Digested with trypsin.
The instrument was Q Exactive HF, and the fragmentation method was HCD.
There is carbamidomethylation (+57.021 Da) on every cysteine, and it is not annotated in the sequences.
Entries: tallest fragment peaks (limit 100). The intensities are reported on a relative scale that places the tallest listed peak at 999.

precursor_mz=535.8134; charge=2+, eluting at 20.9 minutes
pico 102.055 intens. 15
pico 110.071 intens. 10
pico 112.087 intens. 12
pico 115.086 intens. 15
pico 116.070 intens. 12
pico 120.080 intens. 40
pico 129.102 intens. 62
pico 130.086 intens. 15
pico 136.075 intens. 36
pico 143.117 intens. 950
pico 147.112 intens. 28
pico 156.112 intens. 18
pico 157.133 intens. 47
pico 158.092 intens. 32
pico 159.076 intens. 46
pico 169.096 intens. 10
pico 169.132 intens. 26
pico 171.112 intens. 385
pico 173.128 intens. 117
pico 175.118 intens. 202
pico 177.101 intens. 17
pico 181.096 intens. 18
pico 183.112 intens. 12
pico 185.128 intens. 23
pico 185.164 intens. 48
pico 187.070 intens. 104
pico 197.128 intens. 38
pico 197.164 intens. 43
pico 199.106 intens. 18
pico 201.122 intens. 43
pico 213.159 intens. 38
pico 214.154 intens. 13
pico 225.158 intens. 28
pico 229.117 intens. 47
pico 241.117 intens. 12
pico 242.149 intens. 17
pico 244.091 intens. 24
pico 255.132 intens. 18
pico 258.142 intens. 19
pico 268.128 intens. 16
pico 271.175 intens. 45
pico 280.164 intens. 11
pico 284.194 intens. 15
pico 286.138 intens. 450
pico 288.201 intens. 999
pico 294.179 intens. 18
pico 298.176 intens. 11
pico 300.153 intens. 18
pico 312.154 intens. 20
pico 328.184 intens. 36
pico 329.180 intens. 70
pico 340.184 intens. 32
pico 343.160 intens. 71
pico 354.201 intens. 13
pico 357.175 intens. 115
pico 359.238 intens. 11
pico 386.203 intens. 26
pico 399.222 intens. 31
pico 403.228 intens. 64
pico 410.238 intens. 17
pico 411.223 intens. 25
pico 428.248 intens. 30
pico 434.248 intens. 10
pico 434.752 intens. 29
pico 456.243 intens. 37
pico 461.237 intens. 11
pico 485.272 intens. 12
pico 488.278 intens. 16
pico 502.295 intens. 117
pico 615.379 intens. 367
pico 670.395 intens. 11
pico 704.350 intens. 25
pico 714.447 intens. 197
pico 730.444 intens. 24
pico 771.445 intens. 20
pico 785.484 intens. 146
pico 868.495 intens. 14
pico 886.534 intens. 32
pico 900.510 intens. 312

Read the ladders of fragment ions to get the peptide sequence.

Neutral mass 1069.612 Da (precursor m/z 535.8134, 2+).

y ladder, read from the C-terminal end, beginning with water plus a proton (19.018):
y1 175.118: +156.100 = R
y2 288.201: +113.083 = L/I
y3 403.228: +115.027 = D
y4 502.295: +99.067 = V
y5 615.379: +113.084 = L/I
y6 714.447: +99.068 = V
y7 785.484: +71.037 = A
y8 900.510: +115.026 = D
From the final y ion to the whole peptide (MH+): 170.11 = a gap that may be A + V, or G + L/I (this step gives no order)

b series, N-terminal residue first, counted from a proton (1.007):
b2 171.112: +170.105 = a gap that may be A + V, or G + L/I (this step gives no order)
b3 286.138: +115.026 = D
b4 357.175: +71.037 = A
b5 456.243: +99.068 = V

Partial sequence: (170.105 Da)DAVLVDLR. I and L are not distinguished.

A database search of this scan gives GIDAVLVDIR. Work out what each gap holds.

170.105: GI, 170.106 by calculation
Peptide mass: 1069.613 Da (calculated).

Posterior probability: 0.99
Matched peaks: 112.087 imm. R-NH3, 143.117 a(2), 158.092 y(1)-NH3, 159.076 internal DA-CO, 171.112 b(2), 175.118 y(1), 185.164 internal VL-CO, 187.070 internal DA, 201.122 internal ID-CO, 213.159 internal VL, 229.117 internal ID, 258.142 a(3), 268.128 b(3)-H2O, 271.175 y(2)-NH3, 284.194 internal AVL, 286.138 b(3), 288.201 y(2), 300.153 internal IDA, 328.184 internal LVD, 329.180 a(4), 357.175 b(4), 386.203 y(3)-NH3, 399.222 internal IDAV, 403.228 y(3), 428.248 a(5), 456.243 b(5), 485.272 y(4)-NH3, 502.295 y(4), 615.379 y(5), 714.447 y(6), 785.484 y(7), 900.510 y(8)